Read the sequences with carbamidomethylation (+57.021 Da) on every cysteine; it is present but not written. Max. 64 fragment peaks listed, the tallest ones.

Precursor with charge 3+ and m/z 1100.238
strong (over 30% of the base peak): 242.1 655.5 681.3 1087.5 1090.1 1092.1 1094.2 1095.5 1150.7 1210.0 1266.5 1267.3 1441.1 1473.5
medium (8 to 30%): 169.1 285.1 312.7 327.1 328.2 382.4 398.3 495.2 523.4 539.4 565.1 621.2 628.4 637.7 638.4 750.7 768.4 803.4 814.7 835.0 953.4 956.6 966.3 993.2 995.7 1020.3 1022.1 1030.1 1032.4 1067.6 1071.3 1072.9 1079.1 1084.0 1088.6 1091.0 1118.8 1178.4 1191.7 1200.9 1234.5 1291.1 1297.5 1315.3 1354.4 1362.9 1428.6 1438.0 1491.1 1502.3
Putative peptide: AGLLANDIITQIDEDQVQGLTLNQAVDKM[+15.9949]R
Confidence in the match: high
Other possibilities: none found
Mods: oxidation on M29
Theoretical neutral mass: 3297.6875 Da
Explained intensity: 31%
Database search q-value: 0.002
Assignments:
| m/z | ion |
|---|---|
| 242.1 | b3 |
| 398.3 | a5 |
| 523.4 | b6-17 |
| 638.4 | b7-17 |
| 655.5 | b7 |
| 681.3 | y12^2 |
| 768.4 | b8 |
| 1020.3 | y27^3 |
| 1094.2 | precursor-18^3 |
| 1095.5 | y19^2 |
| 1191.7 | y10 |
| 1200.9 | y21-18^2 |
| 1210.0 | y21^2 |
| 1266.5 | y22^2 |

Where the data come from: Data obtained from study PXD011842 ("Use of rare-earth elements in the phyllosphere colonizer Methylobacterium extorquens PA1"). The sample was sourced from Methylorubrum extorquens PA1. Recorded for this sample: strain: PA1; material: bacterial cells; setting: in planta (Arabidopsis thaliana phyllosphere). Peptides were generated by digestion with trypsin. Spectra from Orbitrap Fusion, fragmentation method HCD. Fragment m/z values are accurate only to about 0.5.